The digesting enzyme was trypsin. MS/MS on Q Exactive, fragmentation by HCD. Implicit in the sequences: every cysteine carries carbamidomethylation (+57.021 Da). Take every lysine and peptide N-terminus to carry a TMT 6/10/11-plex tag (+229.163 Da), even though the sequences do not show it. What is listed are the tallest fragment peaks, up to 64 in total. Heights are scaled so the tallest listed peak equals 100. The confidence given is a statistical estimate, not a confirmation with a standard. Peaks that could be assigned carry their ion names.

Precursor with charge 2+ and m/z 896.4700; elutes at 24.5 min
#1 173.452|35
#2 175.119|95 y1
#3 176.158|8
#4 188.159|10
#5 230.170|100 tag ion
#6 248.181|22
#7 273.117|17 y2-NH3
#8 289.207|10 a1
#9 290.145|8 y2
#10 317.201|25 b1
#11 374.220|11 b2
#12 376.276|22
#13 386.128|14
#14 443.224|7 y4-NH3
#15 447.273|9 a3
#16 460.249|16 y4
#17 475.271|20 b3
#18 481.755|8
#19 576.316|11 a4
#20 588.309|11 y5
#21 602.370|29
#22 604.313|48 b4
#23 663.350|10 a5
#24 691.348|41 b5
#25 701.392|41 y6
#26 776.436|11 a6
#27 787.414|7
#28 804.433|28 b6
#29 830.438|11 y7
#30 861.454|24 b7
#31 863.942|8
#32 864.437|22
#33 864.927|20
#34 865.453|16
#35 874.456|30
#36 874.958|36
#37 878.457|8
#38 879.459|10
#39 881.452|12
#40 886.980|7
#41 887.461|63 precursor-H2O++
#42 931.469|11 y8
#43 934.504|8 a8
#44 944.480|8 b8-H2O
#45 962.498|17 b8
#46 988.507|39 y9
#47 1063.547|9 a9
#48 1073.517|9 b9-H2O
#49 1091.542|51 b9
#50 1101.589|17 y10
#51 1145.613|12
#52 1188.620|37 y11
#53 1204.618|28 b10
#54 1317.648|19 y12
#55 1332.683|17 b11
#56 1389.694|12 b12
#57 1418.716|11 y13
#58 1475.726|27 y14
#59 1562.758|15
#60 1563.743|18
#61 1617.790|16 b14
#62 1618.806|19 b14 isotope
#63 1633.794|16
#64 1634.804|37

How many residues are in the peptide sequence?
Its length is 15 residues.

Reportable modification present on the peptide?
Negative.

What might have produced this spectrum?
SGTESLGTELQGIDR (99%)

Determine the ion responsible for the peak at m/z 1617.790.
The peak at m/z 1617.790 comes from b14, that is, the first 14 residues (SGTESLGTELQGID), charge 1+.

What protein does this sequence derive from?
Vacuolar protein sorting-associated protein 25 (VPS25, Q8VZC9), residues 132 to 146.

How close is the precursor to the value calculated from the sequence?
Compared with the calculated m/z (896.4679), the error amounts to +2.3 ppm.